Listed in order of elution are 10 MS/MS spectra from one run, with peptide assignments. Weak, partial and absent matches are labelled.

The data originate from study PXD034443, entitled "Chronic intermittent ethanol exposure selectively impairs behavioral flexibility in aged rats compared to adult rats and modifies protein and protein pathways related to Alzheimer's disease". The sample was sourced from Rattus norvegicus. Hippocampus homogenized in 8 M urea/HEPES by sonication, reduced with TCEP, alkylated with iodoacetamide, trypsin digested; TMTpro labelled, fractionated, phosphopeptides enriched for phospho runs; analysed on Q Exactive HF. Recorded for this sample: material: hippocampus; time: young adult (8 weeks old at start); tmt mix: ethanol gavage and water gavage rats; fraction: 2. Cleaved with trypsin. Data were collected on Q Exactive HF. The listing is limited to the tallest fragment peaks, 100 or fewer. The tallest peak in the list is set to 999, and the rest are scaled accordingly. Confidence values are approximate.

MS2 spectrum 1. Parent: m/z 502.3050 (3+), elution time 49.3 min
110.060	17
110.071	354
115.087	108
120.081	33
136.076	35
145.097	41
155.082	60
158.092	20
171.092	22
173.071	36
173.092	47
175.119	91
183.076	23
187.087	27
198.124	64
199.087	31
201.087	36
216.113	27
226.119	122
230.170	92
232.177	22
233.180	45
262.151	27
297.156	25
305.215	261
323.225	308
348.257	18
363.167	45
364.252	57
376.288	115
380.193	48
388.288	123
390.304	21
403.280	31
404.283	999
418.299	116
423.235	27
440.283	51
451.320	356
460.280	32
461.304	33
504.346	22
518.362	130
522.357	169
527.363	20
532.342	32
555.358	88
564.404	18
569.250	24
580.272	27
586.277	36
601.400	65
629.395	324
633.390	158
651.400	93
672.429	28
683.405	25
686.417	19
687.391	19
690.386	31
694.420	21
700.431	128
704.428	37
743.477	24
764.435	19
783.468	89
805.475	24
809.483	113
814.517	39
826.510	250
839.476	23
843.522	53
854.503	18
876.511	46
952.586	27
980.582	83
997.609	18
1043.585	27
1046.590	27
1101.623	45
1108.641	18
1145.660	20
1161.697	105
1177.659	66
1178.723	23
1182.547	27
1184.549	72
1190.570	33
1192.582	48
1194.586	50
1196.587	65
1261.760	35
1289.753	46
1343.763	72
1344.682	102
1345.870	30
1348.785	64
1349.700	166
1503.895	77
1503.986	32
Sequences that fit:
* [+304.2071]-VPQAT[-18.0106]AEAK[+304.2071] - 0.45
* [+304.2071]-VPQATAE[-18.0106]AK[+304.2071] - 0.30
Identified fragments, taking the likeliest candidate: int(AT[-18.0106]A) = 226.119; int(PQA) = 297.156; tag ion = 305.215; a1 = 376.288; int(PQAT[-18.0106]) = 380.193; b1 = 404.283; y1 = 451.320; y2-H2O = 504.346; y2 = 522.357; int(PQAT[-18.0106]AE) = 580.272; a3 = 601.400; b3 = 629.395; y3-H2O = 633.390; y3 = 651.400; b4-NH3 = 683.405; b4 = 700.431; y4-H2O = 704.428; b5 = 783.468; y5 = 805.475; a6 = 826.510; b6 = 854.503; y6 = 876.511; y8 = 1101.623

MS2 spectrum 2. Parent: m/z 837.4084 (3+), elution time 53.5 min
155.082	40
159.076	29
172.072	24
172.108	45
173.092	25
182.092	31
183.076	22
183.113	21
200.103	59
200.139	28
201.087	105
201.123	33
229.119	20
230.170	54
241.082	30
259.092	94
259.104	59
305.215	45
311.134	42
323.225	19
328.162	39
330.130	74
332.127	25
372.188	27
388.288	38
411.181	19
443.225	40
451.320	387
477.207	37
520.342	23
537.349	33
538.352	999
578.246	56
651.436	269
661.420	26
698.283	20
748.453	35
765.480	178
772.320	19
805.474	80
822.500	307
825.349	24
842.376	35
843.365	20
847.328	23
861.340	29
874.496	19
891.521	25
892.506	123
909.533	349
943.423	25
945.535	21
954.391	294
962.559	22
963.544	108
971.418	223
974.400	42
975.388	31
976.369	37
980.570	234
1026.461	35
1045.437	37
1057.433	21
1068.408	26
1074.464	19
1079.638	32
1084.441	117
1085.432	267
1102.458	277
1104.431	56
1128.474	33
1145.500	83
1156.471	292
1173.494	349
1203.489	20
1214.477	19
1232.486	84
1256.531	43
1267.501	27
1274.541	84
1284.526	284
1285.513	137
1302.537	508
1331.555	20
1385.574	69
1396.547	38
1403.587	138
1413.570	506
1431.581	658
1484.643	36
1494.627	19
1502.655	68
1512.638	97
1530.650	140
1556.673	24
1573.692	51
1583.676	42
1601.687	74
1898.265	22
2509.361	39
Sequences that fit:
* QAQQDRDEMAEEVASGNLSK[+304.2071] - 0.99
Theoretical neutral mass: 2509.2039 Da
Protein: Myosin heavy chain 14 (Myh14, A0A8I6A9A3)
Order not shown by the fragments: Q1-A2, Q4-D7
Identified fragments: int(AS) = 159.076; int(GN) = 172.072; a2 = 172.108; int(AE-CO) = 173.092; b2-H2O = 182.092; b2-NH3 = 183.076; int(LS-H2O) = 183.113; b2 = 200.103; int(AE) = 201.087; int(LS) = 201.123; int(EV) = 229.119; int(EE-H2O) = 241.082; int(EE) = 259.092; int(SGN) = 259.104; tag ion = 305.215; b3-NH3 = 311.134; b3 = 328.162; int(AEE) = 330.130; int(EMA) = 332.127; int(SGNL) = 372.188; y1 = 451.320; b8-H2O 2+ = 477.207; y2-H2O = 520.342; y2 = 538.352; b10-H2O 2+ = 578.246; y3 = 651.436; y4-NH3 = 748.453; y4 = 765.480; y5-NH3 = 805.474; y5 = 822.500; b7-NH3 = 825.349; b7 = 842.376; y6-H2O = 891.521; y6-NH3 = 892.506; y6 = 909.533; a8 = 943.423; b8-NH3 = 954.391; y7-H2O = 962.559; y7-NH3 = 963.544; b8 = 971.418; y7 = 980.570; a9 = 1074.464; y8 = 1079.638; b9-H2O = 1084.441; b9-NH3 = 1085.432; b9 = 1102.458; a10 = 1145.500; b10-NH3 = 1156.471; b10 = 1173.494; a11 = 1274.541; b11-H2O = 1284.526; b11-NH3 = 1285.513; b11 = 1302.537; a12 = 1403.587; b12-H2O = 1413.570; b12 = 1431.581; a13 = 1502.655; b13-H2O = 1512.638; b13 = 1530.650; a14 = 1573.692; b14-H2O = 1583.676; b14 = 1601.687

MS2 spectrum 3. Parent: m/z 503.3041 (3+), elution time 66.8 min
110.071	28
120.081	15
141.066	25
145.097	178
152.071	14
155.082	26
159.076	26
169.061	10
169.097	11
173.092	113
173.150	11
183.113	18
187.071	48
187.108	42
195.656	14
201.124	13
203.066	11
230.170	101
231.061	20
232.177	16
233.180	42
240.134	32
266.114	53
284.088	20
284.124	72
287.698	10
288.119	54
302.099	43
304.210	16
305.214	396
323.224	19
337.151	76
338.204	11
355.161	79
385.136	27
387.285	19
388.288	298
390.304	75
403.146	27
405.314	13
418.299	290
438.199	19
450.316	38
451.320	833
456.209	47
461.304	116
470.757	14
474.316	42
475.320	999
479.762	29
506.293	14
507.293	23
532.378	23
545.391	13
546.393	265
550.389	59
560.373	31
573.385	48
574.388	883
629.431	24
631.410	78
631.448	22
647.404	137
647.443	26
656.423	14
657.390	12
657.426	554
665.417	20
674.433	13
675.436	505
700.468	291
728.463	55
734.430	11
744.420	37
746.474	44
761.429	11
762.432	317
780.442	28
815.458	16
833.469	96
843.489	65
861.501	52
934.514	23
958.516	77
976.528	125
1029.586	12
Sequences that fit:
* [+304.2071]-LGVTADD[-18.0106]VK[+304.2071] - 0.65
* [+304.2071]-LGVTAD[-18.0106]DVK[+304.2071] - 0.25
Protein: Malate dehydrogenase, cytoplasmic (Mdh1, O88989)
Identified fragments, taking the likeliest candidate: int(TA-CO) = 145.097; int(TA-H2O) = 155.082; int(AD-CO) = 159.076; int(TA) = 173.092; int(VT-H2O) = 183.113; int(AD) = 187.071; int(VT) = 201.124; int(ADD[-18.0106]) = 284.088; int(TAD) = 288.119; tag ion = 305.214; int(TADD[-18.0106]) = 385.136; a1 = 390.304; b1 = 418.299; y1 = 451.320; b2 = 475.320; y2-H2O = 532.378; a3 = 546.393; y2 = 550.389; b3 = 574.388; y3 = 647.404; a4 = 647.443; b4-H2O = 657.426; b4 = 675.436; b5-H2O = 728.463; y4-H2O = 744.420; b5 = 746.474; y4 = 762.432; y5-H2O = 815.458; y5 = 833.469; b6-H2O = 843.489; b6 = 861.501; y6 = 934.514; b7 = 958.516

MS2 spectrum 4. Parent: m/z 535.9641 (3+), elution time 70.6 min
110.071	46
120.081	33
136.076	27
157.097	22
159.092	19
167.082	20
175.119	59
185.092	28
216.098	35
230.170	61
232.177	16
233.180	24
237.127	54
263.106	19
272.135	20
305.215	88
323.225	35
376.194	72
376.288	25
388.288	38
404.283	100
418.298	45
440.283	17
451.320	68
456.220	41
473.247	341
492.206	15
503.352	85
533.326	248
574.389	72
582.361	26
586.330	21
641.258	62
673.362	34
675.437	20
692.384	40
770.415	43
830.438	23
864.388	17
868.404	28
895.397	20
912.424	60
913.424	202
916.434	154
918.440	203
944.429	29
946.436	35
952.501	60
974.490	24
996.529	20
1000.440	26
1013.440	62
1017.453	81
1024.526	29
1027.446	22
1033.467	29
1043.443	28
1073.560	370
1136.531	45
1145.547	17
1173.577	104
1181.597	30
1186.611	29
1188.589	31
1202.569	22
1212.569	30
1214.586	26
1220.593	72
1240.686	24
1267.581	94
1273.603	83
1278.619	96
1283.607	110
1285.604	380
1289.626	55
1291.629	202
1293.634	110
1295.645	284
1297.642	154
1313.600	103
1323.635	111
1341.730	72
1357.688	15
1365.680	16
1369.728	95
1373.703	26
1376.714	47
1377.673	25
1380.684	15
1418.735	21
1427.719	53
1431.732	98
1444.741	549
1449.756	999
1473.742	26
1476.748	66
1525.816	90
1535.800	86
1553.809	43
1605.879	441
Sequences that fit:
* [+304.2071]-LDVGSPEMK[+304.2071] plus a sodium ion in place of a proton (+21.982 Da), site not determined - 0.40
Identified fragments: tag ion = 305.215; b1 = 418.298; y1 = 451.320; b2 = 533.326; y2 = 582.361; y4 = 830.438; y6 = 974.490; a7 = 996.529; b7 = 1024.526; y7 = 1073.560; y8 = 1188.589; parent = 1605.879

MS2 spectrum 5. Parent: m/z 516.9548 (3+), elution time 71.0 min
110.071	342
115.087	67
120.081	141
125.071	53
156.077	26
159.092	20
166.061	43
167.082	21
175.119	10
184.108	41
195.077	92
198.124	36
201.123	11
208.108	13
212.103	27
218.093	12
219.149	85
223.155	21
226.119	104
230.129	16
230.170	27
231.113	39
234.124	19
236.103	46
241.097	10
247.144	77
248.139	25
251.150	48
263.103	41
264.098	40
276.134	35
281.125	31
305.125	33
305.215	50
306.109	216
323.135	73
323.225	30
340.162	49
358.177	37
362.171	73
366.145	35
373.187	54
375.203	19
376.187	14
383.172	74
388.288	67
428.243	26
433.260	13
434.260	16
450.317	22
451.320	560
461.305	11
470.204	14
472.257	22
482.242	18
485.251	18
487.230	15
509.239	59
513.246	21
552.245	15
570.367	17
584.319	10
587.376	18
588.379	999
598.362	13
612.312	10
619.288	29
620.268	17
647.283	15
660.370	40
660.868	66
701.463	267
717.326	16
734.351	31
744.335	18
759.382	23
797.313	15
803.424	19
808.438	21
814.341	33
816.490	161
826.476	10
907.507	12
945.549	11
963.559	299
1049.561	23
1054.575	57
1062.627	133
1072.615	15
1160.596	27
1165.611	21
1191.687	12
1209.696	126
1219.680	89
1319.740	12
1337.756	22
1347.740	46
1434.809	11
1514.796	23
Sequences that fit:
* NPQFVFDIHK[+304.2071] - 0.99
Theoretical neutral mass: 1547.8421 Da
Order not shown by the fragments: none
Identified fragments: immonium H = 110.071; immonium F = 120.081; a2 = 184.108; b2-NH3 = 195.077; int(PQ-CO) = 198.124; b2 = 212.103; int(FV-CO) = 219.149; int(IH-CO) = 223.155; int(PQ) = 226.119; int(FV) = 247.144; int(QF-CO) = 248.139; int(IH) = 251.150; int(FD) = 263.103; int(QF) = 276.134; tag ion = 305.215; b3-NH3 = 323.135; b3 = 340.162; int(VFD) = 362.171; int(PQF) = 373.187; int(QFV) = 375.203; int(FDI) = 376.187; y1 = 451.320; b4-NH3 = 470.204; int(PQFV) = 472.257; b4 = 487.230; int(FVFD) = 509.239; int(FDIH) = 513.246; y2-H2O = 570.367; y2 = 588.379; y8-H2O 2+ = 660.370; y8-NH3 2+ = 660.868; y3 = 701.463; int(PQFVFD) = 734.351; y4 = 816.490; y5-H2O = 945.549; y5 = 963.559; y6 = 1062.627; y7-H2O = 1191.687; y7 = 1209.696; y8-H2O = 1319.740; y8 = 1337.756; y9 = 1434.809

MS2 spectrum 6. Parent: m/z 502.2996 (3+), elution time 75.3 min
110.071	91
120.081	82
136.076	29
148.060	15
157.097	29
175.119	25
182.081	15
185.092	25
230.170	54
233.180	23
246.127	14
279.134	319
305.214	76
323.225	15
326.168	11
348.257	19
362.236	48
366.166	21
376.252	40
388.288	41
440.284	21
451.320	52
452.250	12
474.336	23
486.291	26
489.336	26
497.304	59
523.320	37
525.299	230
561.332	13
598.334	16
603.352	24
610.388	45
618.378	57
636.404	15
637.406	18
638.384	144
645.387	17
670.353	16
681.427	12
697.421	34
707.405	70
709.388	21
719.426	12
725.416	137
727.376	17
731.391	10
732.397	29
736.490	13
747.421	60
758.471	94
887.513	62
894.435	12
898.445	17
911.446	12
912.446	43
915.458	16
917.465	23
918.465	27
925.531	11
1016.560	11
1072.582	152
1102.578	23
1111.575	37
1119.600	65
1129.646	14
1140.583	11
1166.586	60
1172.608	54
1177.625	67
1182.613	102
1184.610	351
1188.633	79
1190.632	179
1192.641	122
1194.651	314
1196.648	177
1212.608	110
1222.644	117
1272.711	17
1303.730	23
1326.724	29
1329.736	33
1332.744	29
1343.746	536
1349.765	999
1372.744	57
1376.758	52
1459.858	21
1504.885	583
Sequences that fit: no confident match

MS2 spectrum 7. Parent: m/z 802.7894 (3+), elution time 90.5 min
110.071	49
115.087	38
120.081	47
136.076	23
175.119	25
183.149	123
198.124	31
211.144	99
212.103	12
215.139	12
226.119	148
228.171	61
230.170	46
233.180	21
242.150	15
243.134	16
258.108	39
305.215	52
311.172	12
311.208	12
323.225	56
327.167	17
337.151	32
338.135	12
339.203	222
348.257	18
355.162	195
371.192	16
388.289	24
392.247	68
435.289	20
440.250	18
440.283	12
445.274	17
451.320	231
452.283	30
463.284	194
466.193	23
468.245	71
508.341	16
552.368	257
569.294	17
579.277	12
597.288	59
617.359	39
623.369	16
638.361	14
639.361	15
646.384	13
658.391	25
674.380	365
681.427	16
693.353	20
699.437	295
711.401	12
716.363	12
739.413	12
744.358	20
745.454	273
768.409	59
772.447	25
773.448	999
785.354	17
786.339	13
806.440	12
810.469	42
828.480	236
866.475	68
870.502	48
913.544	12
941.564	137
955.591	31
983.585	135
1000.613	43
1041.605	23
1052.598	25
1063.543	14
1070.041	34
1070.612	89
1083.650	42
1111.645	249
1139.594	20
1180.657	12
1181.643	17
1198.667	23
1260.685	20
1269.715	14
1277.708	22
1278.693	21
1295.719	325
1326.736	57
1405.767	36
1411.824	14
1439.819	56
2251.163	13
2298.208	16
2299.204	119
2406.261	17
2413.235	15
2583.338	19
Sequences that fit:
* [+304.2071]-SAPGGVPLQPQELEFTK[+304.2071] - 0.99
Theoretical neutral mass: 2405.3452 Da
Protein: Cytochrome b-c1 complex subunit 2, mitochondrial (Uqcrc2, P32551)
Order not shown by the fragments: P3-G4
Identified fragments: immonium F = 120.081; int(PL-CO) = 183.149; int(QP-CO) = 198.124; int(PL) = 211.144; int(PGG) = 212.103; int(EL-CO) = 215.139; int(QP) = 226.119; int(LQ) = 242.150; int(EL) = 243.134; int(QE) = 258.108; tag ion = 305.215; int(PGGV) = 311.172; int(PQE-H2O) = 337.151; int(PLQ) = 339.203; int(PQE) = 355.162; int(QEL) = 371.192; b1 = 392.247; a2 = 435.289; b2-H2O = 445.274; y1 = 451.320; b2 = 463.284; int(PQEL) = 468.245; y2 = 552.368; int(PQELE) = 597.288; b4 = 617.359; y8-H2O 2+ = 639.361; a5 = 646.384; b5 = 674.380; y3-H2O = 681.427; int(PLQPQE) = 693.353; y3 = 699.437; int(PQELEF) = 744.358; a6 = 745.454; b6 = 773.448; y4-H2O = 810.469; y4 = 828.480; b7 = 870.502; y5 = 941.564; a8 = 955.591; b8 = 983.585; y6-H2O = 1052.598; y6 = 1070.612; a9 = 1083.650; b9 = 1111.645; y7-H2O = 1180.657; y7-NH3 = 1181.643; y7 = 1198.667; y8-H2O = 1277.708; y8-NH3 = 1278.693; y8 = 1295.719; y9-H2O = 1405.767

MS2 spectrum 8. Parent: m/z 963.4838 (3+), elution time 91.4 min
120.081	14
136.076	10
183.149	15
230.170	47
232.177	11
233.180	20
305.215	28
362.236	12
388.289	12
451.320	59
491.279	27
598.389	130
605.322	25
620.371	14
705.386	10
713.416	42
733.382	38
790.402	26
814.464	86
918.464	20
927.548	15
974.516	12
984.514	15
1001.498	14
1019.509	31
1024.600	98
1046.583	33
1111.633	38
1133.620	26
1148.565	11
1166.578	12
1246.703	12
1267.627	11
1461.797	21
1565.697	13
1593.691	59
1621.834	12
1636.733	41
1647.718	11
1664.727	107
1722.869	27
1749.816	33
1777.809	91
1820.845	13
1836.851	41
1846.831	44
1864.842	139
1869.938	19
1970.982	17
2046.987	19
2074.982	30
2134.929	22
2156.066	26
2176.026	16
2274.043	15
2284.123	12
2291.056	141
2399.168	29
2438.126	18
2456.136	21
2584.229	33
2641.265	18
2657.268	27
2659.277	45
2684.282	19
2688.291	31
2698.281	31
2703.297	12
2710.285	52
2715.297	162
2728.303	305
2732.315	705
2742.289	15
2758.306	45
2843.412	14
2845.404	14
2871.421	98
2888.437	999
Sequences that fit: no peptide assigned

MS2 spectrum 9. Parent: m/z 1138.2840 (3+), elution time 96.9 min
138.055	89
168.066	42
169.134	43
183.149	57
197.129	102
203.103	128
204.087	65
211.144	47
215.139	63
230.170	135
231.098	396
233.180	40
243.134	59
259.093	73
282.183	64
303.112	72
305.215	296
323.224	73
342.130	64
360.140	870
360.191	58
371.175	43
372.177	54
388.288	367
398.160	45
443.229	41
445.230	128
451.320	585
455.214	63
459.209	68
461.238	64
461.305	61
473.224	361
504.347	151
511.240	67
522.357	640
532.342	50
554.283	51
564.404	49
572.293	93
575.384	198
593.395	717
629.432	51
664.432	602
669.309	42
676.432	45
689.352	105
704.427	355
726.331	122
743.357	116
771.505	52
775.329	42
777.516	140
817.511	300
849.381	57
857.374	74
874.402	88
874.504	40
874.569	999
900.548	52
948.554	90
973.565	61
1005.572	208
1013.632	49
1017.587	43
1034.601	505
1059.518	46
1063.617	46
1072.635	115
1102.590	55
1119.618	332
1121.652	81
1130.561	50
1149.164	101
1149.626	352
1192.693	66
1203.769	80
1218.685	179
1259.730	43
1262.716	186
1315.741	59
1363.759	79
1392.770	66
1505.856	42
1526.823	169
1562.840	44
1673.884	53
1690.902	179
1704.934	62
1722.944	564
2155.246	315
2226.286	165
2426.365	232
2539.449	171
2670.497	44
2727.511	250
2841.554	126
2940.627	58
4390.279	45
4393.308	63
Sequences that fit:
* TEEIVNGMIEAAK[+304.2071]PVYTLDC[+57.0215]PLAAAK[+304.2071] - 0.99
Theoretical neutral mass: 3411.8279 Da
Protein: Alanine--tRNA ligase, cytoplasmic (Aars1, P50475)
Order not shown by the fragments: T1-E2, P14-V15
Identified fragments: int(PV-CO) = 169.134; int(PL-CO) = 183.149; int(PV) = 197.129; a2 = 203.103; int(PL) = 211.144; int(TL) = 215.139; b2 = 231.098; int(EI) = 243.134; int(EE) = 259.093; int(PLA) = 282.183; int(NGM) = 303.112; tag ion = 305.215; b3-H2O = 342.130; b3 = 360.140; int(PVY) = 360.191; int(C[+57.0215]PL) = 371.175; int(EEI) = 372.177; a4 = 445.230; y1 = 451.320; b4-H2O = 455.214; int(PVYT) = 461.238; b4 = 473.224; y2-H2O = 504.347; y2 = 522.357; b5-H2O = 554.283; b5 = 572.293; y3-H2O = 575.384; y3 = 593.395; int(K[+304.2071]PV) = 629.432; y4 = 664.432; b6-NH3 = 669.309; int(PVYTLD) = 689.352; int(EAAK[+304.2071]) = 704.427; b7-NH3 = 726.331; b7 = 743.357; y5 = 777.516; b8-NH3 = 857.374; b8 = 874.402; y6 = 874.569; y7 = 1034.601; y16 2+ = 1149.164; y8 = 1149.626; y9 = 1262.716; y10 = 1363.759; y11 = 1526.823; b13-NH3 = 1673.884; b13 = 1690.902; y13-H2O = 1704.934; y13 = 1722.944; y14 = 2155.246; y15 = 2226.286; y17 = 2426.365; y18 = 2539.449; y19 = 2670.497; y20 = 2727.511; y21 = 2841.554; y22 = 2940.627

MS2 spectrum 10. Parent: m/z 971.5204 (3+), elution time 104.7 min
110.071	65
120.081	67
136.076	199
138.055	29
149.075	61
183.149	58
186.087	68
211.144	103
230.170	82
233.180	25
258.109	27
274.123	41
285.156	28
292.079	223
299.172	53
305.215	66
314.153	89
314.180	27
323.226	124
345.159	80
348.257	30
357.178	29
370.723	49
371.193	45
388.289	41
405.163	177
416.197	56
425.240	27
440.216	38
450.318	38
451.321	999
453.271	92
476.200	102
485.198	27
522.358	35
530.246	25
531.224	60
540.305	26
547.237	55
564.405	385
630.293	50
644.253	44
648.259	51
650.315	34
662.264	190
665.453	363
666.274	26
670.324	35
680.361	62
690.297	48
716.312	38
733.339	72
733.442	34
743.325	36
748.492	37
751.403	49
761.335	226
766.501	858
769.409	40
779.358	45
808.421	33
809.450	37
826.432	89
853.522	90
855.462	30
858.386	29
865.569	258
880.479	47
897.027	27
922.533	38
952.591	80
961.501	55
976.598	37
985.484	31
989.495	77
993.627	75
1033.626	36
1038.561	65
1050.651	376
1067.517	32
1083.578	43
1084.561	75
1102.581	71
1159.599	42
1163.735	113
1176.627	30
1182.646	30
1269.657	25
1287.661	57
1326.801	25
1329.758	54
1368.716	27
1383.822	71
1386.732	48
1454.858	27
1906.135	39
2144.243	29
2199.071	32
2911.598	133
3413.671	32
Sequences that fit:
* MC[+57.0215]LAADVPLIESGTAGYLGQVTTIK[+304.2071] - 0.99
Theoretical neutral mass: 2911.5360 Da
Protein: SUMO-activating enzyme subunit 2 (Uba2, B1WC32)
Order not shown by the fragments: M1-C2, E11-T14
Identified fragments: immonium Y = 136.076; int(PL-CO) = 183.149; int(GQ) = 186.087; int(PL) = 211.144; int(AAD) = 258.109; int(C[+57.0215]L) = 274.123; int(GQV) = 285.156; b2 = 292.079; int(LGQ) = 299.172; tag ion = 305.215; int(C[+57.0215]LA) = 345.159; int(AADV) = 357.178; int(LAAD) = 371.193; b3 = 405.163; int(C[+57.0215]LAA) = 416.197; int(DVPL) = 425.240; y1 = 451.321; int(PLIE) = 453.271; b4 = 476.200; int(PLIES) = 540.305; b5 = 547.237; y2 = 564.405; b6-H2O = 644.253; b6 = 662.264; y3 = 665.453; a7 = 733.339; b7-H2O = 743.325; y4-H2O = 748.492; b7 = 761.335; y4 = 766.501; b8 = 858.386; y5 = 865.569; y6-NH3 = 976.598; y6 = 993.627; y7-NH3 = 1033.626; y7 = 1050.651; b10 = 1084.561; y8 = 1163.735; y9 = 1326.801; y10 = 1383.822; y11 = 1454.858